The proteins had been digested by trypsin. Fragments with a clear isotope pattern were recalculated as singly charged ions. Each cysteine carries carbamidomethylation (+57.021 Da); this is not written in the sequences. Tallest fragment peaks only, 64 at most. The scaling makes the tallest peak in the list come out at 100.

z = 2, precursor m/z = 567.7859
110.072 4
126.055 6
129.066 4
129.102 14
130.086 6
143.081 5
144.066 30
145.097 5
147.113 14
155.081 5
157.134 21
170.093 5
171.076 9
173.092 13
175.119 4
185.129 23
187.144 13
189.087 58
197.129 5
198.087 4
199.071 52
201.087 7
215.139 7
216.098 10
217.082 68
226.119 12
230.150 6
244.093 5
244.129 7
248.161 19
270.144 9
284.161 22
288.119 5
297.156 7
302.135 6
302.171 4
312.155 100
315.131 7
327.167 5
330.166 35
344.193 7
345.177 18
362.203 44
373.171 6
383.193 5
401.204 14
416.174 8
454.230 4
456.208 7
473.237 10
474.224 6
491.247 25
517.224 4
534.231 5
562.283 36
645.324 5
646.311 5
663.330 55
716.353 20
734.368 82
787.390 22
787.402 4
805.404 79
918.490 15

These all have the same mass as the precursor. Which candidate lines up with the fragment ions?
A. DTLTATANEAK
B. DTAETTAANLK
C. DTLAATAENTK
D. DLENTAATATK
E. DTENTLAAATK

C. Count the b and y ions that match: 5 for A, 4 for B, 12 for C, 2 for D and 4 for E.

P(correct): 99%
Assignments: y1 at 147.113, y2 at 248.161, y3 at 362.203, y4 at 491.247, y5 at 562.283, y6 at 663.330, y7 at 734.368, y8 at 805.404, y9 at 918.490, b2 at 217.082, b3 at 330.166, b4 at 401.204, y1-H2O at 129.102, y1-NH3 at 130.086, y2-H2O at 230.150, y3-H2O at 344.193, y3-NH3 at 345.177, y4-H2O at 473.237, y4-NH3 at 474.224, y6-H2O at 645.324, y6-NH3 at 646.311, y7-H2O at 716.353, y8-H2O at 787.390, b2-H2O at 199.071, b3-H2O at 312.155, b4-H2O at 383.193, b5-H2O at 454.230, a2 at 189.087, a3 at 302.171, internal AA at 143.081, internal AT-CO at 145.097, internal AT-H2O at 155.081, internal LA-CO at 157.134, internal AT at 173.092, internal LA at 185.129, internal TL-CO at 187.144, internal TL-H2O at 197.129, internal NT-H2O at 198.087, internal AE at 201.087, internal TL at 215.139, internal NT at 216.098, internal AAT-H2O at 226.119, internal EN at 244.093, internal AAT at 244.129, internal TAE at 302.135, internal AEN at 315.131, internal ATAE at 373.171